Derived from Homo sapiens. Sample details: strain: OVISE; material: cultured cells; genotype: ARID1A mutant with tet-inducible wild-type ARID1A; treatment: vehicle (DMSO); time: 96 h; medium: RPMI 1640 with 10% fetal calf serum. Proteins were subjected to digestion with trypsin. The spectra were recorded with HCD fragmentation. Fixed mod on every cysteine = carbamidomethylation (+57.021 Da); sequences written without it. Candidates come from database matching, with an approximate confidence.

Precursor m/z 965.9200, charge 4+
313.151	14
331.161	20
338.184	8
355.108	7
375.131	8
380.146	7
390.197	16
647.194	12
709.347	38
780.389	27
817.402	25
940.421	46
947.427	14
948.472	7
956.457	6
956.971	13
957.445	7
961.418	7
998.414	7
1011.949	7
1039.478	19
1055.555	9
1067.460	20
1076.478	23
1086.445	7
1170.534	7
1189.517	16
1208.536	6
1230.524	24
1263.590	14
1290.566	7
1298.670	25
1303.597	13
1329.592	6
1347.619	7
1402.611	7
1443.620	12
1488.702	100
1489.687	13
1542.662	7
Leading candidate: ETCNCLYN[+0.9840]IDAKPEEPHFVQEDMVCAGYVEGGK
Confidence: uncertain, 50%
Close rivals: ETCNCLYNIDAKPEEPHFVQEDMVCAGYVEGGK at M+1 [outside chance, 35%]; ETCN[+0.9840]CLYNIDAKPEEPHFVQEDMVCAGYVEGGK [outside chance, 5%]
Protein: Prostasin (PRSS8, Q16651) | Protein positions: 199-231 | Observed mass: 3859.651 Da
Fragment assignments under the best match:
313.151	14 unknown
331.161	20 unknown
338.184	8 unknown
355.108	7 unknown
375.131	8 unknown
380.146	7 unknown
390.197	16 y4
647.194	12 b5-H2O
709.347	38 y7
780.389	27 y8
817.402	25 unknown
940.421	46 y9
947.427	14 unknown
948.472	7 unknown
956.457	6 unknown
956.971	13 unknown
957.445	7 unknown
961.418	7 p-H2O(4+)
998.414	7 unknown
1011.949	7 y18(2+)
1039.478	19 y10
1055.555	9 unknown
1067.460	20 y19-H2O(2+)
1076.478	23 y19(2+)
1086.445	7 unknown
1170.534	7 y11
1189.517	16 y21(2+)
1208.536	6 unknown
1230.524	24 unknown
1263.590	14 unknown
1290.566	7 unknown
1298.670	25 unknown
1303.597	13 unknown
1329.592	6 unknown
1347.619	7 unknown
1402.611	7 b23-H2O(2+)
1443.620	12 unknown
1488.702	100 unknown
1489.687	13 unknown
1542.662	7 y14